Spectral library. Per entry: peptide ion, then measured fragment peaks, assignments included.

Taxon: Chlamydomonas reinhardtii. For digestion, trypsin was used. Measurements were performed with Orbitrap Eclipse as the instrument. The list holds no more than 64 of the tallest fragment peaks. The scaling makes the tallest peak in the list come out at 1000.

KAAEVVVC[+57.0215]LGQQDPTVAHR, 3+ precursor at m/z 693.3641
	151.467 = 77
	152.206 = 79
	159.944 = 93
	175.119 = 106 "y1"
	181.513 = 328
	181.519 = 564
	201.766 = 80
	217.983 = 98
	252.771 = 97
	307.395 = 97
	312.177 = 112 "y2"
	340.695 = 301 "y6^2+"
	383.215 = 134 "y3"
	391.622 = 92
	431.893 = 105
	482.284 = 150 "y4"
	484.082 = 118
	524.118 = 99
	588.342 = 124
	598.356 = 223 "b6"
	680.384 = 1000 "y6"
	687.689 = 146 "p-NH3^3+"
	688.023 = 260 "p-NH3^3+ iso1"
	697.425 = 267 "b7"
	700.355 = 107
	734.971 = 96
	777.340 = 98
	781.437 = 142
	795.414 = 190 "y7"
	811.358 = 148
	826.691 = 119
	857.455 = 114 "b8"
	923.469 = 200 "y8"
	1091.525 = 116 "y10-NH3"
	1108.548 = 229 "y10"
	1156.622 = 122
	1326.251 = 121
	1398.708 = 112 "b13"
	1800.862 = 130
Est. probability: 0.99